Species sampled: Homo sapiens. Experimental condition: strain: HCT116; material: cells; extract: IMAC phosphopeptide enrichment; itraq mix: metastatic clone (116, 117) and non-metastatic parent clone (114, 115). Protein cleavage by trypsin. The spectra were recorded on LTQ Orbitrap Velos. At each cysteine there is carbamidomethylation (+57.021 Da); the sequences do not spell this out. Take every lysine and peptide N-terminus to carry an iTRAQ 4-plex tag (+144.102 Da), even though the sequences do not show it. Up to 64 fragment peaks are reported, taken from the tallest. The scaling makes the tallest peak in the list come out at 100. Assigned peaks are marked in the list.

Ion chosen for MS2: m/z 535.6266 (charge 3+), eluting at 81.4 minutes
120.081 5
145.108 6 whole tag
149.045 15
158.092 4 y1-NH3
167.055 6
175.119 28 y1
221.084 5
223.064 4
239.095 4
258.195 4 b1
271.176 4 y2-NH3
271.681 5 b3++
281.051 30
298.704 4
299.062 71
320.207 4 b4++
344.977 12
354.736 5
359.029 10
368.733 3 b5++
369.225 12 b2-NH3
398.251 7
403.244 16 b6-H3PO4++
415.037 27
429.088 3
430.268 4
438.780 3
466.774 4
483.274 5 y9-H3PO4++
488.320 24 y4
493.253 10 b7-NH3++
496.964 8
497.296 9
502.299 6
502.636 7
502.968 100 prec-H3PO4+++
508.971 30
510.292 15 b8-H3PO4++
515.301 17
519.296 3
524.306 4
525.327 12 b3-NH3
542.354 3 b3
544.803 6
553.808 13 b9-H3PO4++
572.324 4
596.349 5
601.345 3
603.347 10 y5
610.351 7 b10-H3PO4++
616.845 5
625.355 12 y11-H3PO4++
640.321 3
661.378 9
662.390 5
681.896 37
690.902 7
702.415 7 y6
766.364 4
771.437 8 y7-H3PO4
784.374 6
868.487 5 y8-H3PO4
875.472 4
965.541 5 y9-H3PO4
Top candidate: LQRPPS(+79.97)VDSIIR
Confidence: 0.99
Could also be: none
Chemical formula: C64[13C]3H118N20[15N]O22P
Precursor mass error: +0.7 ppm
Intensity explained: 45%
Cleavages seen: 8 of 11
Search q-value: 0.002
Organism: Homo sapiens